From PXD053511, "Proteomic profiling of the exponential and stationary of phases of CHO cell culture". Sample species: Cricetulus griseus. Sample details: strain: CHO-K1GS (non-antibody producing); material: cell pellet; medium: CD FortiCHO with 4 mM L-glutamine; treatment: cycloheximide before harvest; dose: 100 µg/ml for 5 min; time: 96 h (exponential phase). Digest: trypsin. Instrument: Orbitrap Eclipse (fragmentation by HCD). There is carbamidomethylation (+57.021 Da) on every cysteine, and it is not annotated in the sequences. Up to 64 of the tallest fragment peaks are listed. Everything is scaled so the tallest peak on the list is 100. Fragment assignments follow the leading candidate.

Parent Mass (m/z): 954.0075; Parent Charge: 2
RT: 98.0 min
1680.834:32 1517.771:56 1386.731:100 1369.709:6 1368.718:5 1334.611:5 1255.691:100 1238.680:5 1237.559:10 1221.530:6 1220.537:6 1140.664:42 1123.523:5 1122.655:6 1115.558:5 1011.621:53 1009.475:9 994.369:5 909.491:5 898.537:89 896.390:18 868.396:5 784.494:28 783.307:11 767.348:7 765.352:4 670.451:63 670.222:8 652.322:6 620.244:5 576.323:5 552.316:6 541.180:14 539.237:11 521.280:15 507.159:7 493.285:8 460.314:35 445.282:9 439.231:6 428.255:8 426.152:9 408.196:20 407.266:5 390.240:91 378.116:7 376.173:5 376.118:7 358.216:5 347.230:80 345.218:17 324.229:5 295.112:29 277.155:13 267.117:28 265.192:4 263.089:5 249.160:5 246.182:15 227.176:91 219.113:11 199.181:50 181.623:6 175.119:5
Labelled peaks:
199.181 a2
227.176 b2
246.182 y2
249.160 internal-LY-CO
263.089 internal-MM
267.117 internal-YM-CO
277.155 internal-LY
295.112 internal-YM
324.229 internal-PII
347.230 y3
376.118 internal-MDE
378.116 internal-MMD
390.240 b3
408.196 internal-LYM
426.152 internal-YMM
439.231 internal-INNP
460.314 y4
493.285 a4
507.159 internal-MMDE
521.280 b4
539.237 internal-LYMM
541.180 internal-YMMD
652.322 b5
670.451 y6
767.348 b6
784.494 y7
868.396 a7
896.390 b7
898.537 y8
1009.475 b8
1011.621 y9
1122.655 y10-H2O
1123.523 b9
1140.664 y10
1220.537 b10-NH3
1221.530 b10-NH3 isotope
1237.559 b10
1255.691 y11
1334.611 b11
1368.718 y12-H2O
1369.709 y12-NH3
1386.731 y12
1517.771 y13
1680.834 y14
Best hit: ILYMMDEINNPIITVK (prob. 99%)
Molecular formula: C86H143N19O25S2 | Calculated mass: 1905.9944 Da | Precursor mass error: +3.2 ppm | Share of listed intensity explained: 90% | Bonds covered: 13 of 15 | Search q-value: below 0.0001 | Protein match: Cytochrome c oxidase subunit 2 (COX2, Q8WBA9)